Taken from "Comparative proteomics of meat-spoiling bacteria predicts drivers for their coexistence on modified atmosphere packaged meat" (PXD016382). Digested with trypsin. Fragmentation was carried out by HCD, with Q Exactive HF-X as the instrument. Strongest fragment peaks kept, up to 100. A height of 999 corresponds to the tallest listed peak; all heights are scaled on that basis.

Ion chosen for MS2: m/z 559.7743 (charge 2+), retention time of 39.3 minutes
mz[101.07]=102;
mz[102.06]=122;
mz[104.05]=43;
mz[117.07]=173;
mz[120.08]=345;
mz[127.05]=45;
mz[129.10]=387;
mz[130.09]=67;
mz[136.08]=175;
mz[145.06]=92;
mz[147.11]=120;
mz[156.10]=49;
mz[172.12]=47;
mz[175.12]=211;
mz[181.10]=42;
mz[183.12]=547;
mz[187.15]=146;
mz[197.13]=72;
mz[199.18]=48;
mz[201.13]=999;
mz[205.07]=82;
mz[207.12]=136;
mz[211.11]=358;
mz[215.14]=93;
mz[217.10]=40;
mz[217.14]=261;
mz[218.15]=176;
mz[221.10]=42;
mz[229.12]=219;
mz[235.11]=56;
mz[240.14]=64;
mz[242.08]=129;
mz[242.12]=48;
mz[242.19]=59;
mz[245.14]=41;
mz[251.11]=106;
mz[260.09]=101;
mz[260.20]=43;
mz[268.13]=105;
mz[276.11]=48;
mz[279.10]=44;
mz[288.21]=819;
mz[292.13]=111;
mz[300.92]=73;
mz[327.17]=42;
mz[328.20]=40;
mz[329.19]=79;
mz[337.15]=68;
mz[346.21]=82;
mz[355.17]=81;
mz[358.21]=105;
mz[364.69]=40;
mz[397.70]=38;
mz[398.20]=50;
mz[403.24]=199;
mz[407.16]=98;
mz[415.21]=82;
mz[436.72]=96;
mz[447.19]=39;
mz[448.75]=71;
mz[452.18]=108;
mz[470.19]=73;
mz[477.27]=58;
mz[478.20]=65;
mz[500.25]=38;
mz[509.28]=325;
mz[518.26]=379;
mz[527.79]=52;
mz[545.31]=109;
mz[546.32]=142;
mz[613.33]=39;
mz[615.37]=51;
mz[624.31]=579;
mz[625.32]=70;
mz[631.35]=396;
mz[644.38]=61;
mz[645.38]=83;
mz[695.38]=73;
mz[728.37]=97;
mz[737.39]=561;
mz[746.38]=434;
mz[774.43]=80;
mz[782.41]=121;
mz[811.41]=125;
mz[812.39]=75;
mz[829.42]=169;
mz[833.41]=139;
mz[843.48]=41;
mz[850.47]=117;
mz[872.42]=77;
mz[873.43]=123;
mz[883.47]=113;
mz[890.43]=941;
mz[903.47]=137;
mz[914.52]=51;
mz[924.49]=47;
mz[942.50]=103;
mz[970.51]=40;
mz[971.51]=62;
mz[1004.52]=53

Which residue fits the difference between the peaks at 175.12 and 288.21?
gap=113.09; residue=leucine or isoleucine (L/I); residue mass=113.08

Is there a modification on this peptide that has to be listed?
Nope.

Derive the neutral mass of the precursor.
Neutral mass: 1117.534 Da; formula: (m/z − 1.00728) × 2.

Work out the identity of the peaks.
a1 102.06; y1 175.12; a2 201.13; b2-18 211.11; b2 229.12; GSD-18 internal 242.08; GSD internal 260.09; b3-18 268.13; y2 288.21; b4-18 355.17; y6-18(2+) 364.69; y3 403.24; y8-18(2+) 436.72; b5-18 470.19; y4-18 500.25; y4 518.26; y5 631.35; y6-18 728.37; y6 746.38; y7 833.41; y8-18 872.42; y8 890.43

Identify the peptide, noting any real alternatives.
EVGSDLDDIR (probable)
Apparently also in the isolation window: LKENQDTLLDYQAK/3 at m/z 560.30, with y1 147.11; y2 218.15; b2 242.19; y3 346.21; y4 509.28; y5 624.31; y6 737.39; b7 829.42; b8 942.50